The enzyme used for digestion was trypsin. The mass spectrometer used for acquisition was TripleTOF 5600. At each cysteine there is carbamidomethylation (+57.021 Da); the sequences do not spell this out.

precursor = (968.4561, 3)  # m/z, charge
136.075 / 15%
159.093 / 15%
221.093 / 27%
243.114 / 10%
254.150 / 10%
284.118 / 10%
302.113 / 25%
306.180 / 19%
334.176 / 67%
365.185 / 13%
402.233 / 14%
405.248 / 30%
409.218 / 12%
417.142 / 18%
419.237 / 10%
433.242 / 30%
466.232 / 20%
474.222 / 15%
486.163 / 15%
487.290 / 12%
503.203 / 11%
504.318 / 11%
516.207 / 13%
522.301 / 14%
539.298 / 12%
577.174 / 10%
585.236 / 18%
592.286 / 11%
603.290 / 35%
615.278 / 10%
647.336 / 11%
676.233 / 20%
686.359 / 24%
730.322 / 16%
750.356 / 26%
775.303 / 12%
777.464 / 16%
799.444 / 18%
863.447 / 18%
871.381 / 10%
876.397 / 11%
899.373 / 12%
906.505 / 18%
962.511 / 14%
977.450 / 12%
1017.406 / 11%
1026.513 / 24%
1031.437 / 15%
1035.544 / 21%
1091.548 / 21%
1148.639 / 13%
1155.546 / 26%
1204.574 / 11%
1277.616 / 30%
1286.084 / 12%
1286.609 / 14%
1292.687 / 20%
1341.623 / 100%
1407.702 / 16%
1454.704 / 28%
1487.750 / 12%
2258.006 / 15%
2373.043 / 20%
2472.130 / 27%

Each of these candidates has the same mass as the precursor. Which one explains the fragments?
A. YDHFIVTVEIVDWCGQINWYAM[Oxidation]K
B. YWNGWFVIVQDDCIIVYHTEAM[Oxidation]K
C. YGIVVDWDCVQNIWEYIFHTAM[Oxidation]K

C

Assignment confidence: 99%
Ion assignments: 136.075 Imm-Y, 159.093 Imm-W, 221.093 b2, 306.180 a3, 334.176 b3, 365.185 y3, 402.233 y4-64, 405.248 a4, 417.142 internal DWD, 433.242 b4, 466.232 y4, 516.207 internal VDWD, 603.290 y5, 647.336 b6, 686.359 y6-64, 750.356 y6, 799.444 y7-64, 863.447 y7, 962.511 y8-64, 1026.513 y8, 1091.548 y9-64, 1155.546 y9, 1341.623 y10, 1454.704 y11